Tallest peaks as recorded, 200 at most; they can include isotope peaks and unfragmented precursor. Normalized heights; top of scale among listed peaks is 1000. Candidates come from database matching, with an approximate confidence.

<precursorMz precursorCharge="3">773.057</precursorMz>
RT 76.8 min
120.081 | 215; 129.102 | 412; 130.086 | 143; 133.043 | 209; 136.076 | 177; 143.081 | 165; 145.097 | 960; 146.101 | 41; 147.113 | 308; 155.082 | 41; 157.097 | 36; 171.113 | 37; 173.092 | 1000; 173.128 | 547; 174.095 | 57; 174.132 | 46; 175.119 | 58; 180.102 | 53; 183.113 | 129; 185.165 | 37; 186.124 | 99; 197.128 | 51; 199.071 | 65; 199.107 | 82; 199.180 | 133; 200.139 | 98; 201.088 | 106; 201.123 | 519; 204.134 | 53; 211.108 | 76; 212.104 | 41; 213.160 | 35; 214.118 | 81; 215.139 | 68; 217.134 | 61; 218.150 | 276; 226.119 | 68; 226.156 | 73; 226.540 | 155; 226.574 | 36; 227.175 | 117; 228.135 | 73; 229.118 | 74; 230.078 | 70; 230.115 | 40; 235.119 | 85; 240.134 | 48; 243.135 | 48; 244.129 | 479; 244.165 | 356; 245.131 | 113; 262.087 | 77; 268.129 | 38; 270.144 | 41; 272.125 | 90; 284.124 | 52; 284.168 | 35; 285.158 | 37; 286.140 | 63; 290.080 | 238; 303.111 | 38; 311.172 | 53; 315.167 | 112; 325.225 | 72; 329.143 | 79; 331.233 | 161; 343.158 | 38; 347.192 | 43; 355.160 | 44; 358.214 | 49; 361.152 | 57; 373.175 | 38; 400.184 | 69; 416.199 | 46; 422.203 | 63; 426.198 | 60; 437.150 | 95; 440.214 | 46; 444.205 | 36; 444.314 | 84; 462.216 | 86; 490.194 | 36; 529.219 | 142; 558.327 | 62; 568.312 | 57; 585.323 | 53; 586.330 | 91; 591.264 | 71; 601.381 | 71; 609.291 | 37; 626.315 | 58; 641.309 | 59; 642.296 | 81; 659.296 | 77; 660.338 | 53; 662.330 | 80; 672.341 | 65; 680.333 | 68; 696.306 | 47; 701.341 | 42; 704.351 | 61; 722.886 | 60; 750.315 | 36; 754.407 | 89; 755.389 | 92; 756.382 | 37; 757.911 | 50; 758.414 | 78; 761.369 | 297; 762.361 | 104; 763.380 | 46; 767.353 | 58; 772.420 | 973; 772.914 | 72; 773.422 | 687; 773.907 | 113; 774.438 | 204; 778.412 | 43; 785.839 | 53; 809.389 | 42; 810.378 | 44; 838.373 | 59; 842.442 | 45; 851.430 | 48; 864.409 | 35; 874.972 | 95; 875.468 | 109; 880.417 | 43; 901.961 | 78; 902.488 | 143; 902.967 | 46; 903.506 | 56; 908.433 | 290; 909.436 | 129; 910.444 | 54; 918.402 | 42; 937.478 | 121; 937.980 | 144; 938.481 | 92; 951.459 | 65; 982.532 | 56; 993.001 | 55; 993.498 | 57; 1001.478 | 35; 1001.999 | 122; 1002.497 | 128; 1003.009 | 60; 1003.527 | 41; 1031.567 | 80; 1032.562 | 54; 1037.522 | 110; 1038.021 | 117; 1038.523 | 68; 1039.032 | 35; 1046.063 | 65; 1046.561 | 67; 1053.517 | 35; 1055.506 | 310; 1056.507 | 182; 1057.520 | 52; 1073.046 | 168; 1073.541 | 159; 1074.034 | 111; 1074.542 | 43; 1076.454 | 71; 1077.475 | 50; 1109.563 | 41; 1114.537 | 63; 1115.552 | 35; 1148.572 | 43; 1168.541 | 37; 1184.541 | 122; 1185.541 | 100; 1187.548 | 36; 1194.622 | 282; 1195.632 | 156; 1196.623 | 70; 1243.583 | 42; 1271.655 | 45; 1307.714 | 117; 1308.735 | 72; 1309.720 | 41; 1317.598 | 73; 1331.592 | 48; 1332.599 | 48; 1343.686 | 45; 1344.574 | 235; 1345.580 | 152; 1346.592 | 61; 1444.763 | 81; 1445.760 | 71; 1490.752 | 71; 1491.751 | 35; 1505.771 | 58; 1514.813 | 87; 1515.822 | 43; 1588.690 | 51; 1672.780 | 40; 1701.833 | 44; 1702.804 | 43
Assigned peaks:
147.113	y1
218.150	y2
331.233	y3
444.314	y4
1031.567	y9
1194.622	y10
1307.714	y11
1444.763	y12
722.886	y12^2
851.430	y14^2
901.961	y15^2
937.478	y16^2
1001.999	y17^2
1037.522	y18^2
1073.046	y19^2
173.092	b2
244.129	b3
315.167	b4
444.205	b5
129.102	y1-H2O
130.086	y1-NH3
200.139	y2-H2O
201.123	y2-NH3
778.412	y13-NH3^2
842.442	y14-H2O^2
993.001	y17-H2O^2
155.082	b2-H2O
226.119	b3-H2O
426.198	b5-H2O
145.097	a2
214.118	internal AAA
272.125	internal AAE
343.158	internal AAAE
136.076	imm Y
146.101	a2 iso1
174.095	b2 iso1
245.131	b3 iso1
937.980	y16^2 iso1
938.481	y16^2 iso2
993.498	y17-H2O^2 iso1
1002.497	y17^2 iso1
1032.562	y9 iso1
1038.021	y18^2 iso1
1038.523	y18^2 iso2
1039.032	y18^2 iso3
1073.541	y19^2 iso1
1074.034	y19^2 iso2
1074.542	y19^2 iso3
1195.632	y10 iso1
1445.760	y12 iso1
Call: TAAAEATEQHIYEESELLIAK
Probability: 99%
Modified residues: none
Elemental formula: C101H161N25O37
Calculated mass: 2316.1485 Da
From protein: Ribonuclease, Rne/Rng family (Ferpe_0374, H9UAH1)
Residues: 159-179
Taxon: Fervidobacterium pennivorans
Likely interfering peptide: TVC(cam)EFFGLEDAEK, charge 2, m/z 772.85; its peaks: y3 347.192, b3 361.152, y4 462.216, b4 490.194, y5 591.264, y7 761.369, y8 908.433, y9 1055.506, y10 1184.541, y11 1344.574

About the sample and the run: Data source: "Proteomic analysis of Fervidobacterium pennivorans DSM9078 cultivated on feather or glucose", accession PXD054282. Organism(s): Fervidobacterium pennivorans DSM 9078. Sample details: strain: DSM 9078; genome: CP003260. Protein digestion was performed with trypsin. For these measurements the instrument was Orbitrap Exploris 480.